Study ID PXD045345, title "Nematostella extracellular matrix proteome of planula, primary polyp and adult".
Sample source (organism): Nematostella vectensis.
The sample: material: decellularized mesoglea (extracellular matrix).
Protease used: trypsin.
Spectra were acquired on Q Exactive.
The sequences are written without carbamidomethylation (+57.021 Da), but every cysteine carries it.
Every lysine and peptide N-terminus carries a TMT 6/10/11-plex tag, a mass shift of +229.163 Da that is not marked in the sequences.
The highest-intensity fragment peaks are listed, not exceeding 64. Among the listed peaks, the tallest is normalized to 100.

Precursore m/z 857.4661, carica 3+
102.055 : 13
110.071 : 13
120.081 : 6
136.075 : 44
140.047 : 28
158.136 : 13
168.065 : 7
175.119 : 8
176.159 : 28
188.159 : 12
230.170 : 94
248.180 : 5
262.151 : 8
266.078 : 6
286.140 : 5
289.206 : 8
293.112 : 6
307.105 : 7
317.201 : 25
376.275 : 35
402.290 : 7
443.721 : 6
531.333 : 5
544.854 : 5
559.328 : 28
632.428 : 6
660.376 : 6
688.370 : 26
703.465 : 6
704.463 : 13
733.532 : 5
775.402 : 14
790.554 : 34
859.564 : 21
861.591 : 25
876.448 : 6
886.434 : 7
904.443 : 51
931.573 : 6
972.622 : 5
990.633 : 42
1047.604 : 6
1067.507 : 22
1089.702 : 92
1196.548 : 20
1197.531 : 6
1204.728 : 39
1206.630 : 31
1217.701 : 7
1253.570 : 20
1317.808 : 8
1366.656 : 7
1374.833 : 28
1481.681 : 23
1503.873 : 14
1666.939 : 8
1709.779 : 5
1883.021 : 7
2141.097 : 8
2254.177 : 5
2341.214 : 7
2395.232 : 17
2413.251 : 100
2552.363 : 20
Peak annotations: y1+ 376.275 | y2+ 733.532 | y3+ 790.554 | y4+ 861.591 | y5+ 990.633 | y6+ 1089.702 | y7+ 1204.728 | y8+ 1317.808 | y9+ 1374.833 | y10+ 1503.873 | y11+ 1666.939 | y13+ 1883.021 | y15+ 2141.097 | y16+ 2254.177 | b1+ 317.201 | b3+ 559.328 | b4+ 688.370 | b5+ 775.402 | b6+ 904.443 | b7+ 1067.507 | b8+ 1196.548 | b9+ 1253.570 | b10+ 1366.656 | b11+ 1481.681 | b13+ 1709.779 | y5-H2O+ 972.622 | b6-H2O+ 886.434 | a1+ 289.206 | a2+ 402.290 | a3+ 531.333 | a4+ 660.376 | a6+ 876.448 | int GID 286.140 | int EY 293.112 | imm(E) 102.055 | imm(Y) 136.075 | cleaved tag 230.170
Ranked matches: {"SLEESEYEGIDVEAGKK": "99%"}
Mods: only the fixed ones
Calculated mass: 2569.3732 Da
Mass error: +1.3 ppm
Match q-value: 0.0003
Source protein: Uncharacterized protein (NEMVEDRAFT_v1g223229, A7T734)
Residues: 205-221
Protein's organism: Nematostella vectensis